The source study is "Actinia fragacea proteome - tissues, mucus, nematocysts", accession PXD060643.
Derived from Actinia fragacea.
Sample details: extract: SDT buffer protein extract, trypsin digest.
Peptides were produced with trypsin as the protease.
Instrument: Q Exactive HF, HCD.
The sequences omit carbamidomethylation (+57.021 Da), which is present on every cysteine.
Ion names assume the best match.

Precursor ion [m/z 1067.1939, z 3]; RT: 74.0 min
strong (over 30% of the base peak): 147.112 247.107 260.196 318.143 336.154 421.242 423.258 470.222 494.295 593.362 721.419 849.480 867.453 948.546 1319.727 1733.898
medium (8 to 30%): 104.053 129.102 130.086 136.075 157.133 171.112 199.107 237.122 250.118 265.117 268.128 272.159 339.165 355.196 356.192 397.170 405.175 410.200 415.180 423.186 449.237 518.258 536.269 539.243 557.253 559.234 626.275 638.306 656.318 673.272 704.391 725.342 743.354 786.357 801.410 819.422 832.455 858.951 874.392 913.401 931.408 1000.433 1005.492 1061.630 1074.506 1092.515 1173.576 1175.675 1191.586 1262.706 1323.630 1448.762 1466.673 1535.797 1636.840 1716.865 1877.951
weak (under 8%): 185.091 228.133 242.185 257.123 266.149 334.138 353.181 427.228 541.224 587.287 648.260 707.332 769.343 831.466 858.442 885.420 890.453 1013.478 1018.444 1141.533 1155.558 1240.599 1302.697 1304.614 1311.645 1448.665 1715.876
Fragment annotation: 147.112 is y1 +K, 260.196 is y2 +L, 423.258 is y3 +Y, 494.295 is y4 +A, 593.362 is y5 +V, 721.419 is y6 +Q, 849.480 is y7 +Q, 948.546 is y8 +V, 1061.630 is y9 +L, 1175.675 is y10 +N, 1262.706 is y11 +S, 1319.727 is y12 +G, 1448.762 is y13 +E, 1535.797 is y14 +S, 1636.840 is y15 +T, 1733.898 is y16 +P, 867.453 is y16^2+, 1877.951 is y18 +GS, 1155.558 is y22^2+, 265.117 is b2 +YT, 336.154 is b3 +A, 449.237 is b4 +I, 536.269 is b5 +S, 819.422 is b8 +PSV, 890.453 is b9 +A, 1005.492 is b10 +D, 1092.515 is b11 +S, 1191.586 is b12 +V, 1466.673 is b15 +MGS, 129.102 is y1-H2O, 130.086 is y1-NH3, 242.185 is y2-H2O, 704.391 is y6-NH3, 832.455 is y7-NH3, 1302.697 is y12-NH3, 1715.876 is y16-H2O, 1716.865 is y16-NH3, 858.442 is y16-H2O^2+, 247.107 is b2-H2O, 318.143 is b3-H2O, 518.258 is b5-H2O, 801.410 is b8-H2O, 1074.506 is b11-H2O, 1173.576 is b12-H2O, 1304.614 is b13-H2O, 1448.665 is b15-H2O, 237.122 is a2, 421.242 is a4, 171.112 is VA internal, 185.091 is SP internal, 199.107 is PT internal, 228.133 is NL internal, 257.123 is QQ internal, 272.159 is AIS internal, 355.196 is PSVA internal, 356.192 is VQQ internal, 415.180 is PTSE internal, 427.228 is QQVA internal, 470.222 is PSVAD internal, 557.253 is PSVADS internal, 559.234 is PTSEGS internal, 104.053 is imm(M), 136.075 is imm(Y), 858.951 is y16-H2O^2+ iso1
Possible peptides: {"YTAISPSVADSVMGSPTSEGSNLVQQVAYLK": "99%"}
Mods: none | Monoisotopic mass: 3198.5755 Da | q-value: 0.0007 | Source protein: Rootletin-like isoform X1 (LOC116290534, A0A6P8HCS5) | Precursor neutral mass: 3198.560 Da | Order taken from the database: Y1-T2, P6-V8, G14-S15